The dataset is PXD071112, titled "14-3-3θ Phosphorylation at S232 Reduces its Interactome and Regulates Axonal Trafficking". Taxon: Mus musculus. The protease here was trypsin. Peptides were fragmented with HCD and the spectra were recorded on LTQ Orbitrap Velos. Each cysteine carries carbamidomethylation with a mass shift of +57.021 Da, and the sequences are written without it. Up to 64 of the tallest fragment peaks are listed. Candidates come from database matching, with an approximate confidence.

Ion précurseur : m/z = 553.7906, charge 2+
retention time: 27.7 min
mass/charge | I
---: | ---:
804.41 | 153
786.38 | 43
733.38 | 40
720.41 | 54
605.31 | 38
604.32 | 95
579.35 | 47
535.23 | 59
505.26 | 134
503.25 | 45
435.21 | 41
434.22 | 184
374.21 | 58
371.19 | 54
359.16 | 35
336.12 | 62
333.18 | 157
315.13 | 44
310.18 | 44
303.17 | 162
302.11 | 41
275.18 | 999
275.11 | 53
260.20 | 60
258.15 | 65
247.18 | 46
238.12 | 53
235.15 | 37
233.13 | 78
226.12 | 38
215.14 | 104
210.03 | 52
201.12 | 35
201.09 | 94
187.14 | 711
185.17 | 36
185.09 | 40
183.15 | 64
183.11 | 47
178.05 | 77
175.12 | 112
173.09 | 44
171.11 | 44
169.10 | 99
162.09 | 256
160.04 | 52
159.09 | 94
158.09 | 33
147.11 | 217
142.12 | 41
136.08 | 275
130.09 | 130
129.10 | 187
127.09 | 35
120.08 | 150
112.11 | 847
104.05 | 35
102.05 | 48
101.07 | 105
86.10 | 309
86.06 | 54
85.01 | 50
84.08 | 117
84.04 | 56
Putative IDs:
1) (+26.02)-YLAEVATGEK | probable
Theoretical neutral mass: 1105.5655 Da; Error: +1.0 ppm; Intensity explained: 52%; Bonds covered: 7 of 9; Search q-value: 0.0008; Species: Mus musculus; Measured neutral mass: 1105.567 Da; Residues the ladder does not order: Y1-L2, G8-E9
Ions assigned: 147.11 is y1 | 333.18 is y3 | 434.22 is y4 | 505.26 is y5 | 604.32 is y6 | 733.38 is y7 | 804.41 is y8 | 303.17 is b2 | 374.21 is b3 | 503.25 is b4 | 129.10 is y1-H2O | 130.09 is y1-NH3 | 258.15 is y2-H2O | 162.09 is a1 | 275.18 is a2 | 171.11 is internal-VA | 173.09 is internal-AT | 201.09 is internal-AE | 359.16 is internal-ATGE | 371.19 is internal-AEVA | 84.04 is immonium E-H2O | 84.08 is immonium K-NH3 | 86.10 is immonium L/I | 102.05 is immonium E | 136.08 is immonium Y